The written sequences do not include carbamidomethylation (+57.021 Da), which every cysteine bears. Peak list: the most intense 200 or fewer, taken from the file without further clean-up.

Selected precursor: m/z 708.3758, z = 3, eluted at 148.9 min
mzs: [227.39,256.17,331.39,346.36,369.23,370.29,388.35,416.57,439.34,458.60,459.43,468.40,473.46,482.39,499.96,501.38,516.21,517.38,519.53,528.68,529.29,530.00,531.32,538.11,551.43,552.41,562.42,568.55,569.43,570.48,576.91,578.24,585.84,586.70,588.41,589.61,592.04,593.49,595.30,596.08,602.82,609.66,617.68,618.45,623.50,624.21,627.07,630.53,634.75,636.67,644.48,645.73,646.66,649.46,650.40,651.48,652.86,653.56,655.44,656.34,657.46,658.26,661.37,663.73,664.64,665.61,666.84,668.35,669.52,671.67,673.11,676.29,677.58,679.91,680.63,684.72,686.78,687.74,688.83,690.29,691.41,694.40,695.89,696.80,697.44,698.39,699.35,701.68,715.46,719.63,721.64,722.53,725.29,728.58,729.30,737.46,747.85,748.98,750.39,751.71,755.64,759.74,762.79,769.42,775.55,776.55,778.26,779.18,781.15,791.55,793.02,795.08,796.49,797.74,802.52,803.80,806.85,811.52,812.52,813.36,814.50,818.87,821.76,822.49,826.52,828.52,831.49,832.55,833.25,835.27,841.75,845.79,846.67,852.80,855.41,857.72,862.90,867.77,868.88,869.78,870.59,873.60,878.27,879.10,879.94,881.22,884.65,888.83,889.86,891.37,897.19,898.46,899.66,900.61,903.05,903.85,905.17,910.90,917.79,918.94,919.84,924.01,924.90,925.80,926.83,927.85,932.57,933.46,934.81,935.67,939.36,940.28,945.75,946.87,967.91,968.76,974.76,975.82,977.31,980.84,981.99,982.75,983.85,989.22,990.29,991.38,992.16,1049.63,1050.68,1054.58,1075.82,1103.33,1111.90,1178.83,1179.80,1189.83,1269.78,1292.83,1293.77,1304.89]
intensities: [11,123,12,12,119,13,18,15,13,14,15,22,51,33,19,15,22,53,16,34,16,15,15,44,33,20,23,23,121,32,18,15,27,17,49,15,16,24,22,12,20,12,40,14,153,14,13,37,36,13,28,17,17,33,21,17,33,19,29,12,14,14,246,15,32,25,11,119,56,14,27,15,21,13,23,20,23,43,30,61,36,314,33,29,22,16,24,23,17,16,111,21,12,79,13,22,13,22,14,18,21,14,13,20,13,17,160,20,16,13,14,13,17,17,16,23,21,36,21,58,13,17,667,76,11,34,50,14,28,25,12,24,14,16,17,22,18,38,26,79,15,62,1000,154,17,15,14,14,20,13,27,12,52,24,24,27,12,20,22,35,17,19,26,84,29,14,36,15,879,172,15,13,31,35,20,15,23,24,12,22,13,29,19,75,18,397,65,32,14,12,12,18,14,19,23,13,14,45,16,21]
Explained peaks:
ion	m/z
b2	256.17
b3	369.23
b3 M+1	370.29
y4	468.40
b4	482.39
y5 or b5	569.43
y16^3+	623.50
y17^3+	661.37
y6	668.35
y6 M+1	669.52
y12^2+	721.64
y13^2+ or b13^2+	778.26
y14^2+	821.76
y7	831.49
y7 M+1	832.55
y15^2+	878.27
y16-H2O^2+	925.80
y16^2+	934.81
y17^2+	991.38
b9	1049.63
b9 M+1	1050.68
Possible sequences: {"(carb)-VIILSIHDDENYVTHALK": 0.85}
Modifications: carbamylation on the N-terminus
Formula: C95H151N25O30
Bond coverage: 9 of 17
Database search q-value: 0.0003
From protein: Transcriptional regulatory protein DegU (degU, P13800)
Order not fixed by the main ion series: S5-I6, H7-D9, E10-N11, V13-T14, H15-K18

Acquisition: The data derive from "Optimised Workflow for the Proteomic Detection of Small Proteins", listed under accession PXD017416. Sample from Bacillus subtilis subsp. subtilis str. 168. The protease here was trypsin. The fragmentation method was CID. Low-resolution MS/MS; allow 0.5 m/z on fragment masses.